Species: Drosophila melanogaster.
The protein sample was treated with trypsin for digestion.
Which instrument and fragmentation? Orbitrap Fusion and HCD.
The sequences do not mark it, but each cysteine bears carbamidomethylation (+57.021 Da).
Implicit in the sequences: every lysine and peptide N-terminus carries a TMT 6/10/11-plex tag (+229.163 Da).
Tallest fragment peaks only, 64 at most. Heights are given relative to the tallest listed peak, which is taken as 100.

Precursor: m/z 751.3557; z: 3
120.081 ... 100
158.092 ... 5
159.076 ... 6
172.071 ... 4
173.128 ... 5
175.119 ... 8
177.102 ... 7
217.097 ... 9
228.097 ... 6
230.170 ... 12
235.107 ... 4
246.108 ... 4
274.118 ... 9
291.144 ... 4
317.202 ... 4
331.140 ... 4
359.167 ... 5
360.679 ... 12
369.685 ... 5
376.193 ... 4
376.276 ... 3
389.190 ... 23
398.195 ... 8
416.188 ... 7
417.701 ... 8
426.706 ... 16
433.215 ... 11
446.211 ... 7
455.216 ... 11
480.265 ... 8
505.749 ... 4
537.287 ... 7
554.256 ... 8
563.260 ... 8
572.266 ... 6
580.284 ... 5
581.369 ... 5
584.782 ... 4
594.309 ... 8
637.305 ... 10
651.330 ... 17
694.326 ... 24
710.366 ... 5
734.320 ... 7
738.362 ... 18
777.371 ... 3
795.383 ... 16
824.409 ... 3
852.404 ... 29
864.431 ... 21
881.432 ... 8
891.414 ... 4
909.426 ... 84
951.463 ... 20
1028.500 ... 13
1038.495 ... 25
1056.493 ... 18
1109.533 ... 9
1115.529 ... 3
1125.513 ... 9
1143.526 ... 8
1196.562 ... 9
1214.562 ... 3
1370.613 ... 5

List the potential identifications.
SYGGGSGGGFSASSLGGGFGGGSR [confident]

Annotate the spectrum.
imm(F) at 120.081; y1-NH3+ at 158.092; internal-SA at 159.076; internal-GGG at 172.071; y1+ at 175.119; internal-FS-H2O at 217.097; internal-SAS-H2O at 228.097; whole tag at 230.170; internal-FS at 235.107; internal-SAS at 246.108; b1+ at 317.202; y4-NH3+ at 359.167; y4+ at 376.193; y5-NH3+ at 416.188; y5+ at 433.215; b2+ at 480.265; b3+ at 537.287; y6-NH3+ at 563.260; y6+ at 580.284; b4+ at 594.309; y7+ at 637.305; b5+ at 651.330; y8+ at 694.326; a6+ at 710.366; y9-NH3+ at 734.320; b6+ at 738.362; b7-H2O+ at 777.371; b7+ at 795.383; a8+ at 824.409; b8+ at 852.404; y10+ at 864.431; a9+ at 881.432; b9-H2O+ at 891.414; b9+ at 909.426; y11+ at 951.463; a10+ at 1028.500; y12+ at 1038.495; b10+ at 1056.493; y13+ at 1109.533; a11+ at 1115.529; b11-H2O+ at 1125.513; b11+ at 1143.526; y14+ at 1196.562; b12+ at 1214.562; b14-H2O+ at 1370.613